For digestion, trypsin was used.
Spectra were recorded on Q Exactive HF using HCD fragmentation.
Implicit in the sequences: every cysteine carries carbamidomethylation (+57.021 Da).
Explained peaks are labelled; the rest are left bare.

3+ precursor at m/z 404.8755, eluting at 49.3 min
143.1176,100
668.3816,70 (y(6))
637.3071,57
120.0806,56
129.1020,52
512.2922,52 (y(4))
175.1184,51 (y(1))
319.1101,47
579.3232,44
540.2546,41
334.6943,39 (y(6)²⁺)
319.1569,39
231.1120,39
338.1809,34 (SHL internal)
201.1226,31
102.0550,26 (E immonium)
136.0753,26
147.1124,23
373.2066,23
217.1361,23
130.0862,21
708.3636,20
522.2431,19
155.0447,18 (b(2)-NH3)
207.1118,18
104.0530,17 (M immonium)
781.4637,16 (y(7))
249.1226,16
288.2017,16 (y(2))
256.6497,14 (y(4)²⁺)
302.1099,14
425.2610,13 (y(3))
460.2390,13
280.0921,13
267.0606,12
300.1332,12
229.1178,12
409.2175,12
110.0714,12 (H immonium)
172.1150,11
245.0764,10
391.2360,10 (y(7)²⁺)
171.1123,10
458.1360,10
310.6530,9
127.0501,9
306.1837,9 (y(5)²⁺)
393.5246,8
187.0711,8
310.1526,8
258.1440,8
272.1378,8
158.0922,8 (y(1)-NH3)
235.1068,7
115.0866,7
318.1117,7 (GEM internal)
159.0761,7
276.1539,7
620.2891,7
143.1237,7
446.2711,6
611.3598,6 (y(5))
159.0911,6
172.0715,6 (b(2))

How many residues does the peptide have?
The peptide has 11 residues.

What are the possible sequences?
- NGEMLGVSHLR 0.99

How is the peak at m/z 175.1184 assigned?
Peak at m/z 175.1184, assigned y(1): the last residue (R), charge 1+.

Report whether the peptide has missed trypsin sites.
None were missed.

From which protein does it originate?
Ribonuclease J (RNJ, Q84W56, Arabidopsis thaliana), residues 520 to 530 (shared; other genes: 1).

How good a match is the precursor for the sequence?
m/z (calc) = 404.8766; error = -2.8 ppm.